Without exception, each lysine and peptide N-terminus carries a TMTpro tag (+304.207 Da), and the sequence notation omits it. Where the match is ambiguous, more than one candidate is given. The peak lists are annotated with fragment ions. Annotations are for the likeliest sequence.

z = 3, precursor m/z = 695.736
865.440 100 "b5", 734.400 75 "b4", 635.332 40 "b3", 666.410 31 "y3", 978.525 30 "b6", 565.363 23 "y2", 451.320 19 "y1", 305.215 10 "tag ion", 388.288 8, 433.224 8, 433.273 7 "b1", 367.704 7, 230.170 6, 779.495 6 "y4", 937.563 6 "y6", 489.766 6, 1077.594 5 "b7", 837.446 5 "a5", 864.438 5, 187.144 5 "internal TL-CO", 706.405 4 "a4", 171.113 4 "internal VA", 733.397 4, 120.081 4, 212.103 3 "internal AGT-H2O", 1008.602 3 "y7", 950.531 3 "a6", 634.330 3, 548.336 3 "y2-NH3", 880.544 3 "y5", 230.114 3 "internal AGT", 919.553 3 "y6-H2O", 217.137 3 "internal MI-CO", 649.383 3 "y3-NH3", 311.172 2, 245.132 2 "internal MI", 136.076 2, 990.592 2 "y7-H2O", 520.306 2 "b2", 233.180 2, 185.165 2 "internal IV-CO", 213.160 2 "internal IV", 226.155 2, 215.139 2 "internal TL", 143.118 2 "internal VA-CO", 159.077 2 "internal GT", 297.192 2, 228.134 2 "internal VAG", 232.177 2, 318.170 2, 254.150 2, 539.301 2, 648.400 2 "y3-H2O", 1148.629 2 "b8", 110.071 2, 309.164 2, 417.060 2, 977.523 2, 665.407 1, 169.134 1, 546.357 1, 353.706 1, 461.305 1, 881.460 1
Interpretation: QSDVMIVAGTLTNK (99%)
Modified residues: only the fixed ones | Molecular formula: C78[13C]14H159N19[15N]4O28S | Monoisotopic mass: 2084.1797 Da | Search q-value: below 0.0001 | Species: Homo sapiens | Order taken from the database: none

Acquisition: The sample analysed here came from Homo sapiens. Conditions of this sample: strain: LNCaP; material: nuclear lysate. The sample was digested using trypsin. The instrument was Orbitrap Exploris 480, and the fragmentation method was HCD.